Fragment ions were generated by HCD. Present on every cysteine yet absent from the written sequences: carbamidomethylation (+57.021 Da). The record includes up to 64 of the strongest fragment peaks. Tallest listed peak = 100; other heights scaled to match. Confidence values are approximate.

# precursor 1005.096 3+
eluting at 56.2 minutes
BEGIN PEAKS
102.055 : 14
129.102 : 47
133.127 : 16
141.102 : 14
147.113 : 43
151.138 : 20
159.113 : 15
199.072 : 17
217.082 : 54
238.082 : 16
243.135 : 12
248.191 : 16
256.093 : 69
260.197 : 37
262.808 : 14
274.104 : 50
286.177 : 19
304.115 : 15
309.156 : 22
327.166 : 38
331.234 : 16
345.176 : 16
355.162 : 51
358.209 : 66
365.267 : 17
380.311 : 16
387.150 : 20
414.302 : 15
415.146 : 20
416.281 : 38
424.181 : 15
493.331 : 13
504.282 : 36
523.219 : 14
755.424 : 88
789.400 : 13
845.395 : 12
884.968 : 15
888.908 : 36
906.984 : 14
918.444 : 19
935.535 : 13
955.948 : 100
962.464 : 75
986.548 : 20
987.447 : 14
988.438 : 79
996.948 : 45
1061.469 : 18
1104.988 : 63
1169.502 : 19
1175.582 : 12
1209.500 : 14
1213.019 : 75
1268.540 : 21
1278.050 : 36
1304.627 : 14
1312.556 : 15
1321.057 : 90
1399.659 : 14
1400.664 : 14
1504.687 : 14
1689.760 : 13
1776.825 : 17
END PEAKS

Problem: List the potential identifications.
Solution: EGSVSESESESESGQAEEEKEEAEEALK, very strong

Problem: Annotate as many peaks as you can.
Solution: 102.055 = a1, 129.102 = y1-H2O, 147.113 = y1, 199.072 = int SE-H2O, 217.082 = int SE, 256.093 = b3-H2O, 260.197 = y2, 274.104 = b3, 304.115 = int SES, 331.234 = y3, 355.162 = b4-H2O, 789.400 = y7, 845.395 = y15^2, 888.908 = y16^2, 918.444 = y8, 988.438 = y18-NH3^2, 996.948 = y18^2, 1061.469 = y19^2, 1104.988 = y20^2, 1169.502 = y21^2, 1175.582 = y10, 1213.019 = y22^2, 1268.540 = y23-H2O^2, 1304.627 = y11, 1312.556 = y24-NH3^2, 1321.057 = y24^2, 1504.687 = y13, 1689.760 = y15, 1776.825 = y16

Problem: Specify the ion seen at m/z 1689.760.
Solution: At m/z 1689.760: y15, corresponding to the last 15 residues (GQAEEEKEEAEEALK), charge 1+.

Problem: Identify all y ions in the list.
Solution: y1, y2, y3, y7, y8, y10, y11, y13, y15, y16, y18, y19, y20, y21, y22 and y24.